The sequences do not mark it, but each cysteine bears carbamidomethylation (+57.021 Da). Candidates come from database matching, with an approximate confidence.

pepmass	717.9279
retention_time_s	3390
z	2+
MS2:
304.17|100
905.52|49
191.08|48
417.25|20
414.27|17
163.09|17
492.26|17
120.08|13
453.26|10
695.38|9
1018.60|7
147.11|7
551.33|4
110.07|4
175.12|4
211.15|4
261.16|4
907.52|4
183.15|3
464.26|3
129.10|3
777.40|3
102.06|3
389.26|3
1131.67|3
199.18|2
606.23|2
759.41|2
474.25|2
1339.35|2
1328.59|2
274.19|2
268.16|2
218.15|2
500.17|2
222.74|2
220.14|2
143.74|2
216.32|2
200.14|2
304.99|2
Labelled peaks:
ion	m/z
y1 +K	147.11
y2 +A	218.15
y4 +PV	414.27
y5 +H	551.33
y7 +GS	695.38
y9 +PL	905.52
y9^2+	453.26
y10 +I	1018.60
y11 +I	1131.67
b1 +(carb)-F	191.08
b2 +L	304.17
b3 +I	417.25
y1-H2O	129.10
y2-H2O	200.14
a1	163.09
a3	389.26
IP-CO internal	183.15
IP internal	211.15
PLG internal	268.16
PLGSH internal	492.26
immonium H	110.07
immonium F	120.08
Suggested sequence: (carb)-FLIIPLGSHPVAK, probability 99%
Modified residues: carbamylation on the N-terminus
Monoisotopic mass: 1433.8395 Da
Mass error: +1.2 ppm
Explained intensity: 88%
Backbone bonds with an ion: 9 of 12
Protein match: Phosphofurin acidic cluster sorting protein 1 (PACS1, Q6VY07)
Taxon: Homo sapiens

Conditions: Sampled organism(s): Homo sapiens. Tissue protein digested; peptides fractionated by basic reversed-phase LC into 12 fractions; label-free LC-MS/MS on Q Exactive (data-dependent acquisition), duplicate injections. Sample conditions: material: lung tissue; clinical group: lung squamous cell carcinoma tumor; method: label-free LC-MS/MS, Q Exactive, basic reversed-phase fractionation; fraction: bRPLC fraction 11. The protease used was trypsin. Fragmentation technique: HCD.